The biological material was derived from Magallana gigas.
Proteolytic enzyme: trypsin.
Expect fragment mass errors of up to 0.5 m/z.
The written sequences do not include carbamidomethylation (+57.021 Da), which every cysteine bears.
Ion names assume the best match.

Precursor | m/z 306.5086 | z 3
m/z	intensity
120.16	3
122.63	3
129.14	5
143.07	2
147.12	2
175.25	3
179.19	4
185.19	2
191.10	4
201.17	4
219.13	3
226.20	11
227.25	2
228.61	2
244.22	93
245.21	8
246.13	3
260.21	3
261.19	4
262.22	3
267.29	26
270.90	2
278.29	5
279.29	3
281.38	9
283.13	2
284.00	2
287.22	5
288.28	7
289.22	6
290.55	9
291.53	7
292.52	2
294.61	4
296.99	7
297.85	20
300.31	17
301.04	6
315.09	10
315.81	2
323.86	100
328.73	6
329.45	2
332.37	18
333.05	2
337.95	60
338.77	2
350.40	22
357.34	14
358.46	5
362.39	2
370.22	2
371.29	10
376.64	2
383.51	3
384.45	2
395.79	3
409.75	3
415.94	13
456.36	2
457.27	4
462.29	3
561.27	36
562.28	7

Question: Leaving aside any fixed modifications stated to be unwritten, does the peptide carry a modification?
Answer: No, there is none to report.

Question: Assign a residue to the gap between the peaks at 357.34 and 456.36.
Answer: The residue matching the gap of 99.02 is valine (V), residue mass 99.07.

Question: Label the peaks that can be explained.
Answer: y1 = 147.12 | b2 = 219.13 | y2-H2O = 226.20 | y2 = 244.22 | b5²⁺ = 281.38 | b6²⁺ = 337.95 | y6²⁺ = 350.40 | y3 = 357.34 | y3 isotope = 358.46 | y7²⁺ = 415.94 | y4 = 456.36 | b4 = 462.29 | b5 = 561.27 | b5 isotope = 562.28

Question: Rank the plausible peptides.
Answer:
1. SMKDVLPK	0.85
2. SRITDTPK	0.10
Different peptides fit this precursor.

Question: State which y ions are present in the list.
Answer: y1, y2, y3, y4, y6 and y7.

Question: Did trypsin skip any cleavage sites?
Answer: No cut occurred after K3, so the count is 1.